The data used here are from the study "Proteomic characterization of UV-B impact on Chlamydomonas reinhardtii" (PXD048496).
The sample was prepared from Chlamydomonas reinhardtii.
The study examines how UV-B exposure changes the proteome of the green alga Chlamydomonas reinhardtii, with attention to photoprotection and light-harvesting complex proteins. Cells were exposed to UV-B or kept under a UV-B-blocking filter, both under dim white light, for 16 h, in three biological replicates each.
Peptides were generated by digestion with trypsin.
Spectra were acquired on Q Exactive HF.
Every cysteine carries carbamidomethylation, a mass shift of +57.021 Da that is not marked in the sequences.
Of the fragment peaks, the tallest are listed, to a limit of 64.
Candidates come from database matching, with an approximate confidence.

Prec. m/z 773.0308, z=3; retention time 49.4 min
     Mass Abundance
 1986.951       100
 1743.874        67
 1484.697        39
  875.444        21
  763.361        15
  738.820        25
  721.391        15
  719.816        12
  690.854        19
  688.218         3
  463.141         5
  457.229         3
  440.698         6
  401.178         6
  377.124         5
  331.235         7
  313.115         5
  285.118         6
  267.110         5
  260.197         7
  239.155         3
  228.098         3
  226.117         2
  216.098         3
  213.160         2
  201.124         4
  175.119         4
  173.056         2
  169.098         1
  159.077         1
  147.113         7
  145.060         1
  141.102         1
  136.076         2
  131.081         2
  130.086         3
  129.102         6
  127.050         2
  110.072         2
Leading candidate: GDGTGGESIYGSRFPDENFALK
Assignment confidence: 90%
Chemical formula: C101H149N27O36
Monoisotopic mass: 2316.0659 Da
Share of listed intensity explained: 59%
Bond coverage: 8 of 21
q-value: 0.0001
Order not shown by the fragments: G1-D2, G3-T4, G5-E7, S8-Y10, G11-D16, E17-F19
Assigned peaks: 147.11 is y1 | 260.20 is y2 | 331.24 is y3 | 721.39 is y6 | 690.85 is y12++ | 1743.87 is y15 | 1986.95 is y18 | 173.06 is b2 | 129.10 is y1-H2O | 130.09 is y1-NH3 | 313.12 is b4-H2O | 145.06 is a2 | 131.08 is int. GT-CO | 159.08 is int. GT | 201.12 is int. SI | 216.10 is int. GTG | 136.08 is imm. Y